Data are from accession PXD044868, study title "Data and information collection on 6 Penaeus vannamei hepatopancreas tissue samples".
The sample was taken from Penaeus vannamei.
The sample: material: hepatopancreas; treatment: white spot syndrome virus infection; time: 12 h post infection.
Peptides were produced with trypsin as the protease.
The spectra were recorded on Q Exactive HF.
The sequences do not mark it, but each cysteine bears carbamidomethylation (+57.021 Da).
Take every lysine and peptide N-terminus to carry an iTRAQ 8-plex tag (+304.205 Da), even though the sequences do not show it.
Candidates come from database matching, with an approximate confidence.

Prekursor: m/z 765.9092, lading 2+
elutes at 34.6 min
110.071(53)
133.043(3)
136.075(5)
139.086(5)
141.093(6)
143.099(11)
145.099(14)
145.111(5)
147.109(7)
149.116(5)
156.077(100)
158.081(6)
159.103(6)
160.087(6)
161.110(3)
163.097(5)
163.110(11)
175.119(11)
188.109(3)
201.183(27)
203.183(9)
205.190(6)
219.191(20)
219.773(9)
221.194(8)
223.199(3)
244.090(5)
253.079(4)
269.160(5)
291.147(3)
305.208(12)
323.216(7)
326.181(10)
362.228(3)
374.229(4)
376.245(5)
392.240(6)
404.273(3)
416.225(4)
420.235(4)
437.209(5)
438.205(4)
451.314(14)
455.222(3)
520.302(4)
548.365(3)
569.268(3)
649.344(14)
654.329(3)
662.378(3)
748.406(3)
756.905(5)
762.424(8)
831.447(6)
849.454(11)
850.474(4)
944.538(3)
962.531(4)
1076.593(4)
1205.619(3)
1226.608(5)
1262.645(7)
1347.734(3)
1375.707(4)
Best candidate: SQELSLNEGLH
Match probability: 99%
Next best: none in contention
Modifications: only the fixed ones
Chemical formula: C58[13C]7H107N18[15N]O23
Calculated mass: 1529.7992 Da
Matched intensity: 47%
Taxon: Penaeus vannamei
Cleavage: one end was not made by the enzyme
Order not shown by the fragments: none
Explained peaks:
110.071(53) <immonium H>
133.043(3) <none>
136.075(5) <none>
139.086(5) <none>
141.093(6) <none>
143.099(11) <none>
145.099(14) <none>
145.111(5) <none>
147.109(7) <none>
149.116(5) <none>
156.077(100) <y1>
158.081(6) <none>
159.103(6) <none>
160.087(6) <none>
161.110(3) <none>
163.097(5) <none>
163.110(11) <none>
175.119(11) <none>
188.109(3) <none>
201.183(27) <none>
203.183(9) <none>
205.190(6) <none>
219.191(20) <none>
219.773(9) <none>
221.194(8) <none>
223.199(3) <none>
244.090(5) <internal-NE>
253.079(4) <none>
269.160(5) <y2>
291.147(3) <none>
305.208(12) <none>
323.216(7) <none>
326.181(10) <y3>
362.228(3) <none>
374.229(4) <none>
376.245(5) <none>
392.240(6) <b1>
404.273(3) <none>
416.225(4) <none>
420.235(4) <none>
437.209(5) <y4-H2O>
438.205(4) <none>
451.314(14) <none>
455.222(3) <y4>
520.302(4) <b2>
548.365(3) <none>
569.268(3) <y5>
649.344(14) <b3>
654.329(3) <none>
662.378(3) <none>
748.406(3) <none>
756.905(5) <parent-H2O++>
762.424(8) <b4>
831.447(6) <b5-H2O>
849.454(11) <b5>
850.474(4) <none>
944.538(3) <b6-H2O>
962.531(4) <b6>
1076.593(4) <b7>
1205.619(3) <b8>
1226.608(5) <none>
1262.645(7) <b9>
1347.734(3) <none>
1375.707(4) <none>